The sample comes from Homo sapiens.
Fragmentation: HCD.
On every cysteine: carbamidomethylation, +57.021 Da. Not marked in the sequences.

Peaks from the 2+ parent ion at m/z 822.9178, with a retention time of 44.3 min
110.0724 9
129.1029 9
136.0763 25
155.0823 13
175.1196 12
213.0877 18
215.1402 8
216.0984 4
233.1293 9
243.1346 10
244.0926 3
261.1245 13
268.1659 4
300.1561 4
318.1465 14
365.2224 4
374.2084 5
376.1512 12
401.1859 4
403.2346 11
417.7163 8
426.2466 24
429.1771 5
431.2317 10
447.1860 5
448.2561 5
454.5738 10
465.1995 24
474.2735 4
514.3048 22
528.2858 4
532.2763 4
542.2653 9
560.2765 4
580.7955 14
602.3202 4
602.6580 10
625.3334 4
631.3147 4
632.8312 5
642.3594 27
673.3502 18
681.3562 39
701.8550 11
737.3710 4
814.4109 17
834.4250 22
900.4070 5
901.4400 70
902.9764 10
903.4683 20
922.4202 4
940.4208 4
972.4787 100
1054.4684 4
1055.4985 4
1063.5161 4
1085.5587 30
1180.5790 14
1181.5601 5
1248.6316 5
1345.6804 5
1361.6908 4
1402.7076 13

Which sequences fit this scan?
{"LQ[+0.9840]GPYLASGDQPLER": "99%"}

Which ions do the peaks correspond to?
175.1196: y(1); 514.3048: y(4); 642.3594: y(5); 814.4109: y(7); 901.4400: y(8); 972.4787: y(9); 1085.5587: y(10); 1248.6316: y(11); 1345.6804: y(12); 1402.7076: y(13); 701.8550: y(13)(2+); 243.1346: b(2); 300.1561: b(3); 560.2765: b(5); 673.3502: b(6); 625.3334: y(5)-NH3; 542.2653: b(5)-H2O; 215.1402: a(2); 532.2763: a(5); 155.0823: internal GP; 216.0984: internal ASG; 233.1293: internal PY-CO; 244.0926: internal DQ; 261.1245: internal PY; 318.1465: internal GPY; 374.2084: internal PYL; 431.2317: internal GPYL; 447.1860: internal Q[+0.9840]GPY; 136.0763: Imm-Y

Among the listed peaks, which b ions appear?
b2, b3, b5 and b6.

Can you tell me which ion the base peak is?
You are looking at y(9) at m/z 972.4787, which corresponds to the last 9 residues (ASGDQPLER), charge 1+.

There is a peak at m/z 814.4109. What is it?
At m/z 814.4109: y(7), corresponding to the last 7 residues (GDQPLER), charge 1+.

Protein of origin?
Voltage-dependent L-type calcium channel subunit beta-1 (CACNB1, Q02641), residues 443 to 457.